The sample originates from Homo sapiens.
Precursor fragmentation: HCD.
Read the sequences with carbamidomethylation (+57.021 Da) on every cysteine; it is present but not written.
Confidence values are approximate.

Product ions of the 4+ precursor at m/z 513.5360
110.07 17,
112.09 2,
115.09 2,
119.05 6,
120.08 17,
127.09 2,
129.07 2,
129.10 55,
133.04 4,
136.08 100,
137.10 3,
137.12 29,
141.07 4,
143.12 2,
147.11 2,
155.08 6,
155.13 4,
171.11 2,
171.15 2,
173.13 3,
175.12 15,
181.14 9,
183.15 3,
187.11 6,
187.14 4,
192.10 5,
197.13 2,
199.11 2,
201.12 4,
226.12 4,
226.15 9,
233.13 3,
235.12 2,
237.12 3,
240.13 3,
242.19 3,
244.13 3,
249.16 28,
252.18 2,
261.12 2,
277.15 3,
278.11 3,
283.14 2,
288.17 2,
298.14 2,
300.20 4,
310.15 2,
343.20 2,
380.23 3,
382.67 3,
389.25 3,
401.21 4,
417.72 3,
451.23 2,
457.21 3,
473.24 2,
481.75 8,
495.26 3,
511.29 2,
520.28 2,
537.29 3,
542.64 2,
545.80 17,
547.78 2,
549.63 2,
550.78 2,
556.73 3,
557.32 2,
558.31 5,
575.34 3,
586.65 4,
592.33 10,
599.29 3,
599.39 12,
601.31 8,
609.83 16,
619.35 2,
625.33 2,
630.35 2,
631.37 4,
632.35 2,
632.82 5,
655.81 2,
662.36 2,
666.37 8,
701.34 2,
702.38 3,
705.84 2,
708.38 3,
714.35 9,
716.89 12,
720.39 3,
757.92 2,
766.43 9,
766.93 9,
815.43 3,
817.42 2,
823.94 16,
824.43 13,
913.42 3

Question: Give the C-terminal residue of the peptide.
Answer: Arginine, written R.

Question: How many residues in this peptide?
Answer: It contains 16 residues.

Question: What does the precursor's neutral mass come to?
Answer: 2050.115 Da; that is (m/z − 1.00728) times 4.

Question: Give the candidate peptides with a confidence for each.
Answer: YLKDVTLQKQCVPFRR
Certainty: 0.99

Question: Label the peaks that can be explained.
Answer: 112.09 -> imm R-NH3, 120.08 -> imm F, 133.04 -> imm C(cam), 136.08 -> imm Y, 173.13 -> int(VT-CO), 175.12 -> y_1, 197.13 -> int(VP), 201.12 -> int(VT), 242.19 -> int(LK), 244.13 -> int(KD), 249.16 -> a_2, 277.15 -> b_2, 288.17 -> y_4(2+), 343.20 -> int(KDV), 417.72 -> y_6(2+), 473.24 -> y_7-NH3(2+), 481.75 -> y_7(2+), 511.29 -> y_12(3+), 520.28 -> b_4, 537.29 -> y_8-NH3(2+), 545.80 -> y_8(2+), 549.63 -> y_13(3+), 558.31 -> y_4-NH3, 575.34 -> y_4, 592.33 -> y_14(3+), 601.31 -> y_9-NH3(2+), 609.83 -> y_9(2+), 619.35 -> b_5, 666.37 -> y_10(2+), 702.38 -> b_6-H2O, 708.38 -> y_11-NH3(2+), 716.89 -> y_11(2+), 720.39 -> b_6, 757.92 -> y_12-NH3(2+), 766.43 -> y_12(2+), 766.93 -> y_12(2+) M+1, 815.43 -> y_13-NH3(2+), 817.42 -> y_6-NH3, 823.94 -> y_13(2+)

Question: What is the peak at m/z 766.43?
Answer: For m/z 766.43, the assignment is y_12(2+): the last 12 residues (VTLQKQCVPFRR), charge 2+.

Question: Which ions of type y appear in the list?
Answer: y1, y4, y6, y7, y8, y9, y10, y11, y12, y13 and y14.